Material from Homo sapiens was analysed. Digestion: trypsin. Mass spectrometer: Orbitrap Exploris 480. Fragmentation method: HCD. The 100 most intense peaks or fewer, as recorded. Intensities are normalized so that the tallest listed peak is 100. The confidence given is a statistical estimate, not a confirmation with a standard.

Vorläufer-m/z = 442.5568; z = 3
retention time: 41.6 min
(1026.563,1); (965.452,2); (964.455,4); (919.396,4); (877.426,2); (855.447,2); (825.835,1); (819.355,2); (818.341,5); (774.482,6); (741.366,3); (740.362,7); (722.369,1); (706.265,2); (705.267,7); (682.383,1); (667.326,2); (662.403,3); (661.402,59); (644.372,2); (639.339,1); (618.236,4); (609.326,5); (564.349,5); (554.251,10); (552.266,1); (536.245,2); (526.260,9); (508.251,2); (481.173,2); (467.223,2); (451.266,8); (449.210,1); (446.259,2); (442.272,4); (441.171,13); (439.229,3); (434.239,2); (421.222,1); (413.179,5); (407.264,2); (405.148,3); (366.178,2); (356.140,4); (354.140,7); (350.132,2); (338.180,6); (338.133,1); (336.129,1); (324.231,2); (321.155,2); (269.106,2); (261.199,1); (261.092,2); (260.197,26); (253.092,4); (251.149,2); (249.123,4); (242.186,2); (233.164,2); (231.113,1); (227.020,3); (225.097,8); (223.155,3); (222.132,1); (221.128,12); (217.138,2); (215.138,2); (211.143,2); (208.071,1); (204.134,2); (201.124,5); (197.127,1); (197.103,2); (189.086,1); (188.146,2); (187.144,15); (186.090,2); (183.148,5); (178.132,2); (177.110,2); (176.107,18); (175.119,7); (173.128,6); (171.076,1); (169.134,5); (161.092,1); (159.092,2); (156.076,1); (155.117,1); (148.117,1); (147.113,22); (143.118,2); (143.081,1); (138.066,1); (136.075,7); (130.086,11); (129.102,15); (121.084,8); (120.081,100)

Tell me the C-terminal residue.
K = lysine.

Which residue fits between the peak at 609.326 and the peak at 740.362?
Observed difference: 131.036. Matching residue: methionine (M). Residue mass: 131.040.

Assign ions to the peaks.
m/z 147.11: y1 +K
m/z 260.20: y2 +I
m/z 446.26: y4 +AD
m/z 609.33: y5 +Y
m/z 740.36: y6 +M
m/z 877.43: y7 +H
m/z 964.46: y8 +S
m/z 249.12: b2 +FT
m/z 129.10: y1-H2O
m/z 130.09: y1-NH3
m/z 242.19: y2-H2O
m/z 231.11: b2-H2O
m/z 221.13: a2
m/z 338.18: internal ISH
m/z 350.13: internal YAD
m/z 356.14: internal SHM
m/z 439.23: internal TISH
m/z 481.17: internal MYAD
m/z 120.08: immonium F
m/z 136.08: immonium Y
m/z 121.08: immonium F 13C
m/z 148.12: y1 13C
m/z 222.13: a2 13C
m/z 261.20: y2 13C
m/z 741.37: y6 13C
m/z 965.45: y8 13C

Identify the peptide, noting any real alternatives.
FTISHMYADIK
Posterior probability: 99%

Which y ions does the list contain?
y1, y2, y4, y5, y6, y7 and y8.

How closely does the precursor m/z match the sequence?
A theoretical m/z of 442.5568 puts the error at 0.0 ppm.

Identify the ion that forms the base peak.
Peak at m/z 120.081, assigned immonium F: the immonium ion of phenylalanine.

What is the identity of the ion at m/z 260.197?
The peak at m/z 260.197 belongs to y2, i.e. the last 2 residues (IK), charge 1+.